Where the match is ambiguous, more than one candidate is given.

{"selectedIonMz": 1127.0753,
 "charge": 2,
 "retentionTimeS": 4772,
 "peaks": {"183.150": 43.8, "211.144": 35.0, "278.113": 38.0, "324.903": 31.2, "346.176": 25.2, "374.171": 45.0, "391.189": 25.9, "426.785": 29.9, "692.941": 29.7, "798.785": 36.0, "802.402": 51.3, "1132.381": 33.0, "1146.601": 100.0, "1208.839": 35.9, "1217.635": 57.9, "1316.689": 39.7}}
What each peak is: {"b2": 278.113, "internal PEF": 374.171, "y10": 1146.601, "y11": 1217.635, "y12": 1316.689}
Call: YNQPIYSAVAPEFSLLDTPK
Estimated probability: 0.60

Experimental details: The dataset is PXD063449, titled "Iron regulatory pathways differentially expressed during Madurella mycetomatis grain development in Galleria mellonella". The sample under study is from Madurella mycetomatis. Experimental condition: strain: MM55; material: mycelia; treatment: iron limitation; time: 7 days; medium: iron-deplete yeast nitrogen base with glucose and glutamine, pH 6.5; extract: SDS lysate, FASP tryptic digest. Proteolytic enzyme: trypsin. The mass spectrometer used was Q Exactive, with HCD as the fragmentation method.